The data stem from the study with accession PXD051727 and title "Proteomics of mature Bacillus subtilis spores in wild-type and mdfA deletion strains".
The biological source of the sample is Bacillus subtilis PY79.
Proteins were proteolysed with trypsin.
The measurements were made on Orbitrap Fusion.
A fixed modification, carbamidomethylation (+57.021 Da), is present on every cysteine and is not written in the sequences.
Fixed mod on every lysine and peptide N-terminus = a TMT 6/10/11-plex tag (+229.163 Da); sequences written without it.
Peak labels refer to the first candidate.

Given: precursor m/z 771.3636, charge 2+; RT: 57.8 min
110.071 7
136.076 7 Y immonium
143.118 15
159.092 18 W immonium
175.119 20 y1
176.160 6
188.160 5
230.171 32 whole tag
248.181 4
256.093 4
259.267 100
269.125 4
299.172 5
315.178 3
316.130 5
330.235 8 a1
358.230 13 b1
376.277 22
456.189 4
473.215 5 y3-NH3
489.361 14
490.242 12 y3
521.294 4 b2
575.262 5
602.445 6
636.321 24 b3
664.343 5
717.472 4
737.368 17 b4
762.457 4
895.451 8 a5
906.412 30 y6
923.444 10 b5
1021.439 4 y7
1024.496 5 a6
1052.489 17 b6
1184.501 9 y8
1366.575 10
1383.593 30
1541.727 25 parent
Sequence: QYDTWEWER
Assignment confidence: 0.99
Modified residues: only the fixed ones | Elemental formula: C68[13C]4H97N16[15N]O21 | Theoretical neutral mass: 1540.7149 Da | Bond coverage: 7 of 8 | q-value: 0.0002 | Protein: Oligoribonuclease NrnB (nrnB, O31824) | Protein positions: 143-151 | Order not shown by the fragments: W7-E8